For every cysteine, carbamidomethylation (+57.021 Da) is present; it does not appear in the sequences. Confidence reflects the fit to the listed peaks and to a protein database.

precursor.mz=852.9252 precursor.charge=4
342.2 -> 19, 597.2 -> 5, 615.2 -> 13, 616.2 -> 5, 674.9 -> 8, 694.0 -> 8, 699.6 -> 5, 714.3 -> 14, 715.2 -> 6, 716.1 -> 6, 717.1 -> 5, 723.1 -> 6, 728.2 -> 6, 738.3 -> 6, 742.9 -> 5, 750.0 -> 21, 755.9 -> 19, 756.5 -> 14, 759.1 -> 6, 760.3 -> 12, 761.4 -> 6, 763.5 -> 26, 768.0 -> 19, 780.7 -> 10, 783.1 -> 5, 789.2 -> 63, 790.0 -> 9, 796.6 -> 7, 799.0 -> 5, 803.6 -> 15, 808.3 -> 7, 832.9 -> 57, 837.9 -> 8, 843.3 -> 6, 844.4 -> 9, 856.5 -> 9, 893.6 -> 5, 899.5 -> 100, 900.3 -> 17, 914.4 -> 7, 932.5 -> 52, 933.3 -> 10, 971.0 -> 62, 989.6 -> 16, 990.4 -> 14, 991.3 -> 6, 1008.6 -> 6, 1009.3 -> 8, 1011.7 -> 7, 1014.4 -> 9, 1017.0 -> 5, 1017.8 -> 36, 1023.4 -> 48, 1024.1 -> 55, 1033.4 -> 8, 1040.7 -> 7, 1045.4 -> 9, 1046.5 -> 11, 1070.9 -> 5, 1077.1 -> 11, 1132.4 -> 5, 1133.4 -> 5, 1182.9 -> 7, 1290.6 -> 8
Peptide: AFTQKTIDRLAGKPTHVN[Deamidated]VSVVMAEVDGTCY
Match confidence: uncertain, 40%
Runners-up: AFTQ[Deamidated]KTIDRLAGKPTHVNVSVVMAEVDGTCY [outside chance, 25%]; other [outside chance, 35%]
The peaks do not settle the modification site.
Matched peaks for the leading candidate:
342.2 -> 19 = y2, 597.2 -> 5 = y5-H2O, 615.2 -> 13 = y5, 616.2 -> 5 = y5 13C, 674.9 -> 8 = ?, 694.0 -> 8 = b19^3, 699.6 -> 5 = ?, 714.3 -> 14 = y6, 715.2 -> 6 = y6 13C, 716.1 -> 6 = ?, 717.1 -> 5 = ?, 723.1 -> 6 = ?, 728.2 -> 6 = ?, 738.3 -> 6 = ?, 742.9 -> 5 = ?, 750.0 -> 21 = ?, 755.9 -> 19 = ?, 756.5 -> 14 = ?, 759.1 -> 6 = ?, 760.3 -> 12 = ?, 761.4 -> 6 = ?, 763.5 -> 26 = ?, 768.0 -> 19 = ?, 780.7 -> 10 = ?, 783.1 -> 5 = ?, 789.2 -> 63 = b22^3, 790.0 -> 9 = ?, 796.6 -> 7 = ?, 799.0 -> 5 = ?, 803.6 -> 15 = ?, 808.3 -> 7 = ?, 832.9 -> 57 = b23^3, 837.9 -> 8 = ?, 843.3 -> 6 = y7, 844.4 -> 9 = ?, 856.5 -> 9 = b24^3, 893.6 -> 5 = ?, 899.5 -> 100 = b25^3, 900.3 -> 17 = ?, 914.4 -> 7 = y8, 932.5 -> 52 = b26^3 or y17-H2O^2, 933.3 -> 10 = b17^2, 971.0 -> 62 = ?, 989.6 -> 16 = b28^3 or y18^2, 990.4 -> 14 = ?, 991.3 -> 6 = ?, 1008.6 -> 6 = ?, 1009.3 -> 8 = ?, 1011.7 -> 7 = ?, 1014.4 -> 9 = ?, 1017.0 -> 5 = ?, 1017.8 -> 36 = ?, 1023.4 -> 48 = b29^3, 1024.1 -> 55 = ?, 1033.4 -> 8 = ?, 1040.7 -> 7 = ?, 1045.4 -> 9 = y9, 1046.5 -> 11 = ?, 1070.9 -> 5 = ?, 1077.1 -> 11 = ?, 1132.4 -> 5 = ?, 1133.4 -> 5 = b21^2, 1182.9 -> 7 = b22^2, 1290.6 -> 8 = ?

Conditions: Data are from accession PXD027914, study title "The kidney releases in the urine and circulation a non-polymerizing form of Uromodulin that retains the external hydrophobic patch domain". The sample originates from Homo sapiens. Experimental condition: method: Orbitrap Fusion Lumos, chymotrypsin digest, CID. The proteins had been digested by chymotrypsin. For these spectra the fragmentation method was CID. Fragment tolerance: 0.5 m/z.